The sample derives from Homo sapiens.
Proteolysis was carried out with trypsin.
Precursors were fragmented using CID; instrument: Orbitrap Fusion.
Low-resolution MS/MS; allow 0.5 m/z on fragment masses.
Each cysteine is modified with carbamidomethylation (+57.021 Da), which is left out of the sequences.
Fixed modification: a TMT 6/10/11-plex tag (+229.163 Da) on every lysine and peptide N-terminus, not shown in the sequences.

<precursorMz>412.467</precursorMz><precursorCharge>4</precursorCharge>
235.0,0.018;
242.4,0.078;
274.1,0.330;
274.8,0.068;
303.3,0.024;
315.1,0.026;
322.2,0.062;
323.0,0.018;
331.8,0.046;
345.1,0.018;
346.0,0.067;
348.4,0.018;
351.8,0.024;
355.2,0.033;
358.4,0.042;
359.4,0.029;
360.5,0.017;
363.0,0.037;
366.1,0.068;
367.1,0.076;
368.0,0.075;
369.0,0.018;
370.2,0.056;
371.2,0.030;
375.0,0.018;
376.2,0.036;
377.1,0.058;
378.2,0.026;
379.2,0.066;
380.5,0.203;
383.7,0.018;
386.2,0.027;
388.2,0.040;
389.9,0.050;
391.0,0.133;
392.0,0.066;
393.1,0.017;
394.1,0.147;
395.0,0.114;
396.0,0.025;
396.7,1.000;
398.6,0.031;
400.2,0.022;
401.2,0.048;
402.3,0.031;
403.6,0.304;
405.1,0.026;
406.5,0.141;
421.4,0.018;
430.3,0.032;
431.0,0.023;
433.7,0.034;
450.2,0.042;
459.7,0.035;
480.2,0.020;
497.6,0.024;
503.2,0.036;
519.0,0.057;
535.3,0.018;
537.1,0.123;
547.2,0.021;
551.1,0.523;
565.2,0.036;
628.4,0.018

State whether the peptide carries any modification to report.
Yes, the following: oxidation on M2 and oxidation on M12.

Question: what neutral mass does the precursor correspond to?
1645.839 Da; that is (m/z − 1.00728) times 4.

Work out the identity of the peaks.
b8++ = 551.1; y5++ = 274.1; b9-H2O+++ = 394.1; y7++ = 391.0; y3 = 379.2; y2 = 322.2; y4 = 450.2; y5 = 547.2

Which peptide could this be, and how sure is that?
AM(+15.99)APLHPHPAGM(+15.99)R, 95%

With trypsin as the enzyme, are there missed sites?
No missed cleavages.

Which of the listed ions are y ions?
y2, y3, y4, y5 and y7.